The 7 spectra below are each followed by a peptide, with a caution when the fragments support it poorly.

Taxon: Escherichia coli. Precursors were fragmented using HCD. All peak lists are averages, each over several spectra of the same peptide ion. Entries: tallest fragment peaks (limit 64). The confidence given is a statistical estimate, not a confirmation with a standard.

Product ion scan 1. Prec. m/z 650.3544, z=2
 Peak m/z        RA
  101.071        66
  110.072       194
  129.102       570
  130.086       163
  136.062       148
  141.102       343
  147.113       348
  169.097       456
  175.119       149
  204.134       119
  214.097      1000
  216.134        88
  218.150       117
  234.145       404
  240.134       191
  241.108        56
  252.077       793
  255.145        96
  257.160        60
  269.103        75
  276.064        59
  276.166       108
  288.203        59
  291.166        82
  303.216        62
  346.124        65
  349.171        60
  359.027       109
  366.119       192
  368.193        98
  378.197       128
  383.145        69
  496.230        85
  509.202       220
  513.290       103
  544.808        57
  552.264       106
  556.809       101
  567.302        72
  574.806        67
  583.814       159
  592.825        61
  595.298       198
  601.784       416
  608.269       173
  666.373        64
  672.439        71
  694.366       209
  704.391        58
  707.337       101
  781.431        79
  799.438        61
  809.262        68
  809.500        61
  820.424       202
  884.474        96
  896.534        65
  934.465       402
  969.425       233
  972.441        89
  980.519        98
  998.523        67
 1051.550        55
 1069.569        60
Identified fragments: 175.119 y1, 672.439 y6, 809.500 y7, 896.534 y8, 980.519 y9-NH3, 110.072 immonium H
Possible sequences: {"SGGTTSHTVILAR": "90%"}

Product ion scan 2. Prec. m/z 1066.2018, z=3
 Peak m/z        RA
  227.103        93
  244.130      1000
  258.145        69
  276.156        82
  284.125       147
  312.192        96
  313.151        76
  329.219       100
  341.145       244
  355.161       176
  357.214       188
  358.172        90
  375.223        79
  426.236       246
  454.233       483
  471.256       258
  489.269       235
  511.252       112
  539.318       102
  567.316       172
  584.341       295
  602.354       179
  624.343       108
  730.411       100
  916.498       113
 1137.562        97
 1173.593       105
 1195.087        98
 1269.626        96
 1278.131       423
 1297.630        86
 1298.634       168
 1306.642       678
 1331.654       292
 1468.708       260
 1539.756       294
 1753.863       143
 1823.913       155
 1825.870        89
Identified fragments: 276.156 y2, 375.223 y3, 489.269 y4, 602.354 y5, 730.411 y6, 916.498 y7, 1173.593 y9, 1331.654 y11, 1468.708 y12, 1539.756 y13, 1823.913 y16, 1278.131 y23^2, 1306.642 y24^2, 244.130 b3, 357.214 b4, 258.145 y2-H2O, 471.256 y4-H2O, 584.341 y5-H2O, 1269.626 y23-NH3^2, 1297.630 y24-H2O^2, 454.233 b5-H2O, 567.316 b6-H2O, 329.219 a4, 284.125 internal-PAD, 341.145 internal-GPAD
Possible sequences: {"SGVIN[Deamidated]LGPADSTFLANVAHSAEQWQLNVEK": "90%", "SGVINLGPADSTFLAN[Deamidated]VAHSAEQWQLNVEK": "5%"}
These differ only in where the modification sits.

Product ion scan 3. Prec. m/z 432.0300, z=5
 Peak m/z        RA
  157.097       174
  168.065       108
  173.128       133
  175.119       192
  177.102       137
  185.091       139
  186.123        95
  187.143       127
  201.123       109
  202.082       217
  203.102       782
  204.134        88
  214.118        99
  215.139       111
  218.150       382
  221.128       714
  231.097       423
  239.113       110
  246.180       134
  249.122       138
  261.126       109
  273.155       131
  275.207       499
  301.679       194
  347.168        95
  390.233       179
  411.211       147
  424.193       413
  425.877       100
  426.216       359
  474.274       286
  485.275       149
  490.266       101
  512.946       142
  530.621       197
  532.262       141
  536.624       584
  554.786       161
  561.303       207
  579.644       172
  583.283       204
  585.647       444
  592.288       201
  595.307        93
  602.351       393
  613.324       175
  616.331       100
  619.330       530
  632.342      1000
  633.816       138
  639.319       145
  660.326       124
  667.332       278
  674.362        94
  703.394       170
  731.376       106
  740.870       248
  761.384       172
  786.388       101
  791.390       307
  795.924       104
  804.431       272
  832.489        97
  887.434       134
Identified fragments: 275.207 y2, 390.233 y3, 832.489 y7, 485.275 y8^2, 512.946 y13^3, 804.431 y14^2, 536.624 y14^3, 585.647 y15^3, 619.330 y16^3, 202.082 b3, 795.924 y14-NH3^2, 214.118 internal-GGV
Possible sequences: {"SGGVTFAARPQDHSQKVN[Deamidated]KK": "90%"}

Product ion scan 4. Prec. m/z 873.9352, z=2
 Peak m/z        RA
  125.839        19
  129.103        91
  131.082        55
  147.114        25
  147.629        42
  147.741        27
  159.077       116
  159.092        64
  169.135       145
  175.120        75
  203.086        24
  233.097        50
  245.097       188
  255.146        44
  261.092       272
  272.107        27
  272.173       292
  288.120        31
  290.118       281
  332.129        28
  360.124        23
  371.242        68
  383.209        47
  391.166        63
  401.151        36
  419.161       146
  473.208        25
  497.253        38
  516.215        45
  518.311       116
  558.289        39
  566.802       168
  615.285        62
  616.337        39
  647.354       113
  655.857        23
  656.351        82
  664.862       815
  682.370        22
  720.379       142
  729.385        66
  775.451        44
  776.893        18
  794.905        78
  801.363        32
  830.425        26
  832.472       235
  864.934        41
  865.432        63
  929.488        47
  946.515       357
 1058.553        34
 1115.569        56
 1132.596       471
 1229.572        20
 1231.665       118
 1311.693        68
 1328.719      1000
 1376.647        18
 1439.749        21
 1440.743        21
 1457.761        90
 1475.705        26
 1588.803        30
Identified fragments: 175.120 y1, 272.173 y2, 371.242 y3, 518.311 y4, 647.354 y5, 775.451 y6, 832.472 y7, 946.515 y8, 1132.596 y9, 566.802 y9^2, 1231.665 y10, 616.337 y10^2, 1328.719 y11, 664.862 y11^2, 1457.761 y12, 729.385 y12^2, 1588.803 y13, 794.905 y13^2, 830.425 y14^2, 159.077 b2, 290.118 b3, 419.161 b4, 516.215 b5, 615.285 b6, 801.363 b7, 1229.572 b11, 1376.647 b12, 1475.705 b13, 255.146 y2-NH3, 929.488 y8-NH3, 1115.569 y9-NH3, 558.289 y9-NH3^2, 1311.693 y11-NH3, 655.857 y11-H2O^2, 656.351 y11-NH3^2, 1439.749 y12-H2O, 1440.743 y12-NH3, 720.379 y12-H2O^2, 272.107 b3-H2O, 401.151 b4-H2O, 131.082 a2, 391.166 a4, 864.934 parent-H2O^2, 865.432 parent-NH3^2, 203.086 internal-AM, 233.097 internal-ME-CO, 261.092 internal-ME, 332.129 internal-AME, 383.209 internal-PVW, 497.253 internal-PVWN, 682.370 internal-PVWNGK, 159.092 immonium W
Possible sequences: {"SAMEPVWNGKEFVPR": "99%"}

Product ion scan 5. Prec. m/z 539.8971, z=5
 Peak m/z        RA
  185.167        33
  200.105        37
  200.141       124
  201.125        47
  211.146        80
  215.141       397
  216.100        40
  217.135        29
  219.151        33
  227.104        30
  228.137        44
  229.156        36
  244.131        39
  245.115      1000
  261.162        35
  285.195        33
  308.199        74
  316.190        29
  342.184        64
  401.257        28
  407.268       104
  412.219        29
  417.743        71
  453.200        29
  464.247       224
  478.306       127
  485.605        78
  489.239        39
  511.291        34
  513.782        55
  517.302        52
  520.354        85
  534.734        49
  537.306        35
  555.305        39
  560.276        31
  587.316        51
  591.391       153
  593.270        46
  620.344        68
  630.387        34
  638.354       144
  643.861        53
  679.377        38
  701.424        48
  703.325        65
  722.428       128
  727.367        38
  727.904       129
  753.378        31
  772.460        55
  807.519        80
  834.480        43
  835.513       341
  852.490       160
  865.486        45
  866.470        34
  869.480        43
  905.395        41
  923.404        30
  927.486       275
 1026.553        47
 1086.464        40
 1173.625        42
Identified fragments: 555.305 y4, 342.184 y5^2, 927.486 y7, 464.247 y7^2, 1026.553 y8, 513.782 y8^2, 1173.625 y9, 587.316 y9^2, 643.861 y10^2, 679.377 y11^2, 727.904 y12^2, 485.605 y12^3, 216.100 b3, 412.219 b5-H2O, 511.291 b6-H2O, 727.367 b8-H2O, 200.105 internal-AAG, 638.354 internal-PFQHK, 753.378 internal-PFQHKD
Possible sequences: {"SGALTVSEIAAAGLPALFVPFQHKDR": "90%"}

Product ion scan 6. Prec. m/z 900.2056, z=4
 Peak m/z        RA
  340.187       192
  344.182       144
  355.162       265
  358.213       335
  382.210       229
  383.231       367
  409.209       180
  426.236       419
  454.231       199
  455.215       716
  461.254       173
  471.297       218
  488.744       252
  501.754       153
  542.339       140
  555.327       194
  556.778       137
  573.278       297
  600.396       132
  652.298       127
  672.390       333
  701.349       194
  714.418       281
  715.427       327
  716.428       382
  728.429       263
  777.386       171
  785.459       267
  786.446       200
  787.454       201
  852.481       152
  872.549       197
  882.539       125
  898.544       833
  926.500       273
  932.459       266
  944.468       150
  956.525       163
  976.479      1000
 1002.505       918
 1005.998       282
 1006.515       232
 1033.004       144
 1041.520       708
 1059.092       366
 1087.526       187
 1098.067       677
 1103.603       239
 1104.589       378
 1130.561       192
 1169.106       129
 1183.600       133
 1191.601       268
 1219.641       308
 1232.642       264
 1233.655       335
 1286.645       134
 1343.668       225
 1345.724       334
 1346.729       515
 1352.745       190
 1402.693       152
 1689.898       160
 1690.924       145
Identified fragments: 652.298 y6, 976.479 y9, 488.744 y9^2, 944.468 b8, 932.459 b16^2, 1005.998 b17^2, 1041.520 b18^2, 1098.067 b19^2, 1033.004 b18-NH3^2, 344.182 internal-LTE, 454.231 internal-PQVE, 1006.515 b17^2 M+1
Possible sequences: {"RLTEESDILNALENHQFAIWLQPQVEMTSGK": "60%", "something else": "40%"}

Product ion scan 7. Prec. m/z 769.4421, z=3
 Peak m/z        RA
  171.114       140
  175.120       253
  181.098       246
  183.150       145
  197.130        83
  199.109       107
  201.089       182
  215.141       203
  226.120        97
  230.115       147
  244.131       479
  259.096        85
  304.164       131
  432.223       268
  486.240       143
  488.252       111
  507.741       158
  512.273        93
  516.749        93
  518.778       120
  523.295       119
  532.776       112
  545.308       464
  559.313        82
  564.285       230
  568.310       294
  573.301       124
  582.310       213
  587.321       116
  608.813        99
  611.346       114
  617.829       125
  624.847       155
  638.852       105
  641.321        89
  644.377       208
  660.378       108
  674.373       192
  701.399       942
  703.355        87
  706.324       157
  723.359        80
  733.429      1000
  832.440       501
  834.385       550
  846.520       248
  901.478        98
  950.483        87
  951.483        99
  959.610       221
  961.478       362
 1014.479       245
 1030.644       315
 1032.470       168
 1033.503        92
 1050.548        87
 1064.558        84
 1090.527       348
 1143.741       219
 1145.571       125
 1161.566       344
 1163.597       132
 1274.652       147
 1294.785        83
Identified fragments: 523.295 y5, 733.429 y7, 846.520 y8, 959.610 y9, 1030.644 y10, 1143.741 y11, 901.478 b8, 1064.558 b9, 532.776 b9^2, 1163.597 b10, 582.310 b10^2, 638.852 b11^2, 674.373 b12^2, 573.301 b10-H2O^2, 488.252 internal-PLGGY, 587.321 internal-PLGGYV
Possible sequences: {"RTDKLGTEYVIALIPLGGYVK": "90%"}